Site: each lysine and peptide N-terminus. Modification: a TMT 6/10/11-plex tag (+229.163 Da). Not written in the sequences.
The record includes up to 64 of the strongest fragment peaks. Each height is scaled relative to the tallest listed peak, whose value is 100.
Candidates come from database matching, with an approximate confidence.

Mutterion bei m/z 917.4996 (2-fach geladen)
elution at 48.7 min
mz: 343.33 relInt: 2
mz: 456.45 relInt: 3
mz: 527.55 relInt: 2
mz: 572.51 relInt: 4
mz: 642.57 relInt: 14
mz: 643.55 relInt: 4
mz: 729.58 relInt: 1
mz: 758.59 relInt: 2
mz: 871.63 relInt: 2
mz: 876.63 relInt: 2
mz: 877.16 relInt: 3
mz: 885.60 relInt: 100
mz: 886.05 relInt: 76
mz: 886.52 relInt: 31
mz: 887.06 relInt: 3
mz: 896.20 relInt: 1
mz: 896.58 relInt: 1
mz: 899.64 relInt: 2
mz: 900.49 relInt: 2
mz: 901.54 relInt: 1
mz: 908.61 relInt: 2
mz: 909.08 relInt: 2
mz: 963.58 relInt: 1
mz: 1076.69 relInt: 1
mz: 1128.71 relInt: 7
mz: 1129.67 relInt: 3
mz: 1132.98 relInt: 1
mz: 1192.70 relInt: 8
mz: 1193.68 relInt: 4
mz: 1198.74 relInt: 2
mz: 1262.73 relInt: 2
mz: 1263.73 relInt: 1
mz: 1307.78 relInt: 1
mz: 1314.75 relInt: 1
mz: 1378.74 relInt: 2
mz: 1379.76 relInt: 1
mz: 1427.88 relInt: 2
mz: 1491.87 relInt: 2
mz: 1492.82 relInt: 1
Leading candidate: LLAN(deam)SSM(ox)LGEGQVLR
Confidence: 0.90
PTMs: deamidation on N4 and oxidation on M7; Formula: C75[13C]4H137N20[15N]O26S; Theoretical neutral mass: 1832.9869 Da; Cleavages seen: 7 of 14; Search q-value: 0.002; Protein: Seizure 6-like protein 2 (Sez6l2, Q4V9Z5); Location: 244-258; Organism: Mus musculus; Measured neutral mass: 1832.985 Da; Order taken from the database: A3-N4, S6-M7, G9-E10, G11-R15
Labelled peaks:
642.57,b4
1192.70,y11
572.51,y5
1193.68,y11 iso1
643.55,b4 iso1
456.45,b2
1262.73,b10
343.33,b1
758.59,y7
1076.69,b8
963.58,b7
729.58,b5
1263.73,b10 iso1

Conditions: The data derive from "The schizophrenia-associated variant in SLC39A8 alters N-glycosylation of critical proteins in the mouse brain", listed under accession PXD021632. The material is from Mus musculus. The study asks whether the schizophrenia-associated A391T variant of the manganese transporter SLC39A8 changes protein N-glycosylation in the brain, using homozygous knock-in mice compared with wild type. Cortex N-glycopeptides from several mice were enriched, TMT-labelled, pooled and fractionated by high-pH reversed phase. These runs are fractions of one multiplexed pool. Sample details: material: cerebral cortex; time: adult; extract: N-glycopeptides (HILIC and multi-lectin enrichment, PNGase F deglycosylated); fraction: 9. For digestion, trypsin was used. Instrument and fragmentation method: Orbitrap Fusion Lumos, CID. Low-resolution MS/MS; allow 0.5 m/z on fragment masses.